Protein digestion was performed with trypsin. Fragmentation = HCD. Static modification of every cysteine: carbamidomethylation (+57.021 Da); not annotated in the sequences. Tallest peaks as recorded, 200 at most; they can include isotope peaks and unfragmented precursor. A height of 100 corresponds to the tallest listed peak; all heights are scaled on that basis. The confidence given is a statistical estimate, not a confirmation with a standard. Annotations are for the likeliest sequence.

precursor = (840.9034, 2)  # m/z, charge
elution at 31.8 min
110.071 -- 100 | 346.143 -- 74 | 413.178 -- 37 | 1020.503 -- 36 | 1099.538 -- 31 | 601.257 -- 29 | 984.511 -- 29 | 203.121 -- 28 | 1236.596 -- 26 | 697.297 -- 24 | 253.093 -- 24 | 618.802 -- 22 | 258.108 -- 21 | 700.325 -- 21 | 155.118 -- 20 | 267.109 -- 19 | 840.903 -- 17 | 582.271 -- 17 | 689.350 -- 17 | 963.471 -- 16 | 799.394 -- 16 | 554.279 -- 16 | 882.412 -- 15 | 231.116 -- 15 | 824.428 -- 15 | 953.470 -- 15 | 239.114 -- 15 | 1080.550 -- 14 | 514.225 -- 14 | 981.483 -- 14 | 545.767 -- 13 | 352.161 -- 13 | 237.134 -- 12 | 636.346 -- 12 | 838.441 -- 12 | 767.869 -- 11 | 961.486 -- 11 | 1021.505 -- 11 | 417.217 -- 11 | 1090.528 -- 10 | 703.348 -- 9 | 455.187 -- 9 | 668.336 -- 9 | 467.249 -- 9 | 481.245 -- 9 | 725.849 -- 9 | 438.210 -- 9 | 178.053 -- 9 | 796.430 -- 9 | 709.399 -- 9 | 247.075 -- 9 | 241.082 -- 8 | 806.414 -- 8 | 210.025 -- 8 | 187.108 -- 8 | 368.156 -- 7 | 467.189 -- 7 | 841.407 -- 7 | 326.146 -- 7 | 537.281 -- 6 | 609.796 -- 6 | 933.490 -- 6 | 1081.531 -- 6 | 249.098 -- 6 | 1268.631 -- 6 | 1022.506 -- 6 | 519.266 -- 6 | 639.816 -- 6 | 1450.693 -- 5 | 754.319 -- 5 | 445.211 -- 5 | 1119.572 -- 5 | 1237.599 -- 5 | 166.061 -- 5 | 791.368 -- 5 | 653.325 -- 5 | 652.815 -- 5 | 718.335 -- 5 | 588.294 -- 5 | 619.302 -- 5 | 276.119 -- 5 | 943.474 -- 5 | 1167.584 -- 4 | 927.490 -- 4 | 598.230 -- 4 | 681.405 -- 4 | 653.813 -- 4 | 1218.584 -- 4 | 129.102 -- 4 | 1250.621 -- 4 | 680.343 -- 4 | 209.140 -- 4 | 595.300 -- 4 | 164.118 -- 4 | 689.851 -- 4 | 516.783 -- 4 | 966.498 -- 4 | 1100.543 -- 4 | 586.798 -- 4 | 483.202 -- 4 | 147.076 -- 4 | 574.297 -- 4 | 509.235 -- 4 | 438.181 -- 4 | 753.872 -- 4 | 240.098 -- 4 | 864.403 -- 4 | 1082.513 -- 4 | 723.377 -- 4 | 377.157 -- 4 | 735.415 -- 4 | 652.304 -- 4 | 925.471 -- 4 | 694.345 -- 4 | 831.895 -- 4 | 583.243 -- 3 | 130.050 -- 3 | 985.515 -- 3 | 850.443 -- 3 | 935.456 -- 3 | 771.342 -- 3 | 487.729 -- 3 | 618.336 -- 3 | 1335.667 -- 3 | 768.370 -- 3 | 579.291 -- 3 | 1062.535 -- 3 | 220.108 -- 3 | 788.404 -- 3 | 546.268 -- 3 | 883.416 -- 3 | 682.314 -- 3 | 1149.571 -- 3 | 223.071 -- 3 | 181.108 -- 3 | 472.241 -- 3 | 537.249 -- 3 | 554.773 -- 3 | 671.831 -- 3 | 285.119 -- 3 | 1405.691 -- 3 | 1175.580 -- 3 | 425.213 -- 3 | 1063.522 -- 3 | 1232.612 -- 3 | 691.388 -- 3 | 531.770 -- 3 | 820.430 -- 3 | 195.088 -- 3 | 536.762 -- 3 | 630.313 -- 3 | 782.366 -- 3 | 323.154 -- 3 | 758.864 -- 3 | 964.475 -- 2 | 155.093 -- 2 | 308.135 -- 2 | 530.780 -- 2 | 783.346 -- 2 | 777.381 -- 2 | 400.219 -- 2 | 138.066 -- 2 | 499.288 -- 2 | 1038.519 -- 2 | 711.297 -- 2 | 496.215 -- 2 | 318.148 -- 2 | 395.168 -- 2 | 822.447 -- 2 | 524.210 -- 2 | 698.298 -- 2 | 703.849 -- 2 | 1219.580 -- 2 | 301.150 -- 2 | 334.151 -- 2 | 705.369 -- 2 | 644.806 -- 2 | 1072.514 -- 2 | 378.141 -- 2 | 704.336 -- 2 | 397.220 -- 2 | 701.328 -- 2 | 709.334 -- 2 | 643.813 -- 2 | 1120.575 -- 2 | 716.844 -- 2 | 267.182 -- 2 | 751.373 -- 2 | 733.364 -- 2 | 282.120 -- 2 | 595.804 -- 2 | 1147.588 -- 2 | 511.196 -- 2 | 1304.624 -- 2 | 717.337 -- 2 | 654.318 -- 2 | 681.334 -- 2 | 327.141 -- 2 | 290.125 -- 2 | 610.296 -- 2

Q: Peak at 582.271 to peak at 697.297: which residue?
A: That is a gap of 115.026, so it matches aspartate (D) (residue mass 115.027).

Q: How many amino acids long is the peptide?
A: 15 residues.

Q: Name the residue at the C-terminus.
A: It is glutamine (Q).

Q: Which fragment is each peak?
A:
110.071 immonium H
130.050 y1-NH3
147.076 y1
187.108 int(VS)
203.121 a2
209.140 int(VH-CO)
231.116 b2
237.134 int(VH)
239.114 int(TH)
247.075 int(MD)
249.098 int(HE-H2O)
253.093 int(HD)
258.108 y2-H2O
267.109 int(HE)
276.119 y2
301.150 int(DGK)
308.135 int(STH-H2O)
318.148 a3
326.146 int(STH)
346.143 b3
352.161 int(DVH)
368.156 int(THE)
395.168 y3-H2O
400.219 int(DGKV)
413.178 y3
417.217 a4
425.213 int(VSTH)
438.210 int(HDGK)
445.211 b4
455.187 int(STHE)
467.189 int(DVHD)
483.202 int(MDVH)
496.215 y4-H2O
514.225 y4
531.770 b10-H2O²⁺
554.279 a5
582.271 b5
583.243 y5-H2O
601.257 y5
609.796 y11-H2O²⁺
610.296 y11-H2O²⁺ iso1
618.802 y11²⁺
619.302 y11²⁺ iso1
668.336 y12²⁺
682.314 y6-H2O
694.345 b13-H2O²⁺
697.297 b6
698.298 b6 iso1
700.325 y6
701.328 y6 iso1
703.348 b13²⁺
703.849 b13²⁺ iso1
716.844 y13-H2O²⁺
725.849 y13²⁺
754.319 b7
758.864 b14-H2O²⁺
767.869 b14²⁺
768.370 b14²⁺ iso1
782.366 y7-NH3
791.368 y14²⁺
799.394 y7
831.895 parent-H2O²⁺
840.903 parent²⁺
841.407 parent²⁺ iso1
864.403 b8-H2O
882.412 b8
883.416 b8 iso1
927.490 y8
963.471 b9-H2O
964.475 b9-H2O iso1
966.498 y9-H2O
981.483 b9
984.511 y9
985.515 y9 iso1
1062.535 b10-H2O
1063.522 b10-NH3
1080.550 b10
1081.531 y10-H2O
1082.513 y10-NH3
1099.538 y10
1100.543 y10 iso1
1149.571 b11-H2O
1167.584 b11
1218.584 y11-H2O
1219.580 y11-H2O iso1
1236.596 y11
1237.599 y11 iso1
1250.621 b12-H2O
1268.631 b12
1335.667 y12
1405.691 b13
1450.693 y13

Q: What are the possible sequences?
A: VMDVHDGKVVSTHEQ (prob. 0.99)